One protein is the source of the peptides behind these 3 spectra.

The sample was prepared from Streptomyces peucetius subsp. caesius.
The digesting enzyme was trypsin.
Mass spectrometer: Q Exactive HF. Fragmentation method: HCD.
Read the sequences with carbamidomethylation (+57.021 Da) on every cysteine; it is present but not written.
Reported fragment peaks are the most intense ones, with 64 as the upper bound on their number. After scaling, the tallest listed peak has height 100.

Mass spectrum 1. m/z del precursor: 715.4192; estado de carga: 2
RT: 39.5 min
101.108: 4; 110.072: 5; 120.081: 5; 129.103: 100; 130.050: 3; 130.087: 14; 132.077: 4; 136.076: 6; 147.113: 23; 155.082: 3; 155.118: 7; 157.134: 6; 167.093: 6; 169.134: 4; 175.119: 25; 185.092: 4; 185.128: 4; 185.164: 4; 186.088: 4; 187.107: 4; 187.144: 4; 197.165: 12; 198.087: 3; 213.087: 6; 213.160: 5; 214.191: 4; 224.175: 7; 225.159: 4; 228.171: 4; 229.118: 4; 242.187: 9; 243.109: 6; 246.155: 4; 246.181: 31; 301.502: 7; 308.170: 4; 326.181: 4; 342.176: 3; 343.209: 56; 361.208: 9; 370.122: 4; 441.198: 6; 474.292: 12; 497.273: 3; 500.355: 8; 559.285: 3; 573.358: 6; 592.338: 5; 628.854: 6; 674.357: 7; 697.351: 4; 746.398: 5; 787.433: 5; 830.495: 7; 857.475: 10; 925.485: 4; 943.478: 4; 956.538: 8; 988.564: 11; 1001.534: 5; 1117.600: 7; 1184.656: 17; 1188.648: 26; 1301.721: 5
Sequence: KIAEGTGSLVLDVK
Probability correct: 99%
Explained peaks: 147.113 -> y1; 246.181 -> y2; 361.208 -> y3; 474.292 -> y4; 573.358 -> y5; 830.495 -> y8; 988.564 -> y10; 1117.600 -> y11; 1188.648 -> y12; 1301.721 -> y13; 242.187 -> b2; 857.475 -> b9; 956.538 -> b10; 1184.656 -> b12; 129.103 -> y1-18; 130.087 -> y1-17; 228.171 -> y2-18; 224.175 -> b2-18; 225.159 -> b2-17; 101.108 -> a1; 214.191 -> a2

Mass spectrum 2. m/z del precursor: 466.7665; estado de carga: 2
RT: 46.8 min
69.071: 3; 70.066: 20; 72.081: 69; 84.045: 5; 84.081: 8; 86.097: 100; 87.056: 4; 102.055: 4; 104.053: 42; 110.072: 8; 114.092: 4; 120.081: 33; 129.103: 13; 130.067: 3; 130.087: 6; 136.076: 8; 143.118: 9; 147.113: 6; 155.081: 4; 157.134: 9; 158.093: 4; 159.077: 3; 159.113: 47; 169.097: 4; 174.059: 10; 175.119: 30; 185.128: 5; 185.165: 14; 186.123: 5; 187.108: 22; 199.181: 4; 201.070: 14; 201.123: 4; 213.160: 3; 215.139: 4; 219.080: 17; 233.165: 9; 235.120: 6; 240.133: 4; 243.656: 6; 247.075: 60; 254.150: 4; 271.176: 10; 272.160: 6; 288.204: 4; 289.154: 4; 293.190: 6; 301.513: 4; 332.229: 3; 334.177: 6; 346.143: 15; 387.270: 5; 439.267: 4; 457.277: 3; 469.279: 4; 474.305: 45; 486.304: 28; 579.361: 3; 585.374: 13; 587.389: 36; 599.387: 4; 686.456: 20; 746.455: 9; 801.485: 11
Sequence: MDVISVIR
Probability correct: 99%
Explained peaks: 175.119 -> y1; 288.204 -> y2; 387.270 -> y3; 474.305 -> y4; 587.389 -> y5; 686.456 -> y6; 801.485 -> y7; 247.075 -> b2; 346.143 -> b3; 158.093 -> y1-17; 271.176 -> y2-17; 457.277 -> y4-17; 219.080 -> a2; 159.113 -> int SV-28; 169.097 -> int SV-18; 185.165 -> int VI-28; 187.108 -> int SV; 201.123 -> int IS; 213.160 -> int VI; 72.081 -> imm(V); 86.097 -> imm(L/I); 104.053 -> imm(M)

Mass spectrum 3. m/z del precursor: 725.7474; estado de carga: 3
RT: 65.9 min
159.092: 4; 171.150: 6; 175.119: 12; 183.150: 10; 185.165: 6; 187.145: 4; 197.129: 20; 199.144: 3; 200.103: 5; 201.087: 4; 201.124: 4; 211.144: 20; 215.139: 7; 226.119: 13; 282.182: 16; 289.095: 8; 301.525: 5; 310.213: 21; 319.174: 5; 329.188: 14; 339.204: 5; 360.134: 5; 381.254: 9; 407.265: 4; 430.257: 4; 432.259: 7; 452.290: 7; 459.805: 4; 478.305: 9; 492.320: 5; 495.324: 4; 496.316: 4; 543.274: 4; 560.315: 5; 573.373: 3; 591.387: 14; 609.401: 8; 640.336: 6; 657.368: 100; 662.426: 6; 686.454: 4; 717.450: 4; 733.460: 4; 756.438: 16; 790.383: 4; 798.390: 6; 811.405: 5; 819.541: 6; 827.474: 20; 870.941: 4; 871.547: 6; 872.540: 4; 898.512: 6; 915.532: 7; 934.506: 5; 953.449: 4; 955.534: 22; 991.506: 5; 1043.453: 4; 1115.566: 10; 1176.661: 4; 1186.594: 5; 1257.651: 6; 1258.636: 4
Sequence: ITLPLAPLVAACGAAVPQLSGR
Probability correct: 98%
Explained peaks: 175.119 -> y1; 319.174 -> y3; 432.259 -> y4; 560.315 -> y5; 657.368 -> y6; 329.188 -> y6^2+; 756.438 -> y7; 827.474 -> y8; 898.512 -> y9; 955.534 -> y10; 1115.566 -> y11; 1186.594 -> y12; 1257.651 -> y13; 215.139 -> b2; 609.401 -> b6; 819.541 -> b8; 640.336 -> y6-17; 197.129 -> b2-18; 310.213 -> b3-18; 407.265 -> b4-18; 591.387 -> b6-18; 187.145 -> a2; 183.150 -> int LP-28; 200.103 -> int GAA; 201.124 -> int LS; 211.144 -> int LP; 226.119 -> int PQ; 282.182 -> int PLA; 289.095 -> int ACG; 339.204 -> int PQL; 360.134 -> int AACG; 381.254 -> int APLV; 452.290 -> int PLVAA; 492.320 -> int PLAPL

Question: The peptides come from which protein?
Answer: Thymidine phosphorylase (OGH68_22840, A0ABY6IDU4).

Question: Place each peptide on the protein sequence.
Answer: MDVISVIR (1-8), ITLPLAPLVAACGAAVPQLSGR (91-112), KIAEGTGSLVLDVK (188-201).

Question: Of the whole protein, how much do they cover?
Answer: 44/425 residues (10%).